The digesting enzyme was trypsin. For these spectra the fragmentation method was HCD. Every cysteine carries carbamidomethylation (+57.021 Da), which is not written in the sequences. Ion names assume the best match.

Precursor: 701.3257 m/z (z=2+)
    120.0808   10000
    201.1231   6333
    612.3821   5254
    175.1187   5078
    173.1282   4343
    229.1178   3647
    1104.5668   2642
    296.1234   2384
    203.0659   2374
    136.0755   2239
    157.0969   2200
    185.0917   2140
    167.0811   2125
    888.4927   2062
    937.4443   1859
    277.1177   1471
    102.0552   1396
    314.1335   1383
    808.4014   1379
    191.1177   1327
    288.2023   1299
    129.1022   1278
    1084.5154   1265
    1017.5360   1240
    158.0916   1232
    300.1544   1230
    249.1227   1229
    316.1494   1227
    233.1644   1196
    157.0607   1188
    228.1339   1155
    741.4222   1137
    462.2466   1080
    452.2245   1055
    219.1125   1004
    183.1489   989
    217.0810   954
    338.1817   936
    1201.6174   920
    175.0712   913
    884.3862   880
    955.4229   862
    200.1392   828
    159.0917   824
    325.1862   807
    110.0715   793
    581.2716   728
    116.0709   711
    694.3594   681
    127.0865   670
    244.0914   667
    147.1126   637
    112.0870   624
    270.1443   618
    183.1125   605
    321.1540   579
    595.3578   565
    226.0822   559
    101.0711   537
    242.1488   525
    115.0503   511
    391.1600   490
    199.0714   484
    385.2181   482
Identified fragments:
y1 175.1187
y3 462.2466
y7 884.3862
y8 955.4229
b2 229.1178
b3 300.1544
y1-NH3 158.0916
a2 201.1231
R-NH3 immonium 112.0870
F immonium 120.0808
Y immonium 136.0755
W immonium 159.0917
Likeliest peptide: DIAFASYGDTWR 99%
Modifications: none; Elemental formula: C64H88N16O20; Mass error: +0.5 ppm; Intensity explained: 34%; Cleavages seen: 6 of 11; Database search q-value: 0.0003
Apparently also in the isolation window: SLPSEFEPINLR, charge 2, m/z 701.37; its peaks: y2 288.2023, y5 612.3821, y6 741.4222, y7 888.4927, y8 1017.5360, y9 1104.5668, y10 1201.6174